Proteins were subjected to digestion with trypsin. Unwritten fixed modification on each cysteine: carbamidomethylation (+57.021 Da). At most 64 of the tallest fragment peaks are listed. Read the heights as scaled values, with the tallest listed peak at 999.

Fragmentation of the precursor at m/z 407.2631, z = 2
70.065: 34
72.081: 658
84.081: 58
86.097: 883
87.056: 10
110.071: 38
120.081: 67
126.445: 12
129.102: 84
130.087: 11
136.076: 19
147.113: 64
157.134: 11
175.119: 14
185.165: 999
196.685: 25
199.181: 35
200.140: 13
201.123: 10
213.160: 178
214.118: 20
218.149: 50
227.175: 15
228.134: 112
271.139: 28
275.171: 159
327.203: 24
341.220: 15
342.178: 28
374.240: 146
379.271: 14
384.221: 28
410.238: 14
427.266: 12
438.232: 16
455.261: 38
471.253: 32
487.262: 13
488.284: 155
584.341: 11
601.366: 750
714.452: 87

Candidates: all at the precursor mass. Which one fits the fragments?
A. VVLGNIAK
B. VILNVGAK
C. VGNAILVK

Choose B, VILNVGAK. The b and y ions that match come to 3 for A, 8 for B and 5 for C.

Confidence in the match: 0.99
Marked peaks:
72.081	imm V
84.081	imm K-NH3
86.097	imm L/I
87.056	imm N
129.102	y1-H2O
130.087	y1-NH3
147.113	y1
185.165	a2
199.181	internal IL-CO
200.140	y2-H2O
201.123	y2-NH3
213.160	b2
214.118	internal NV
218.149	y2
227.175	internal IL
228.134	internal LN
271.139	internal NVG
275.171	y3
327.203	internal LNV
341.220	internal ILN
342.178	internal NVGA
374.240	y4
384.221	internal LNVG
471.253	y5-NH3
488.284	y5
584.341	y6-NH3
601.366	y6
714.452	y7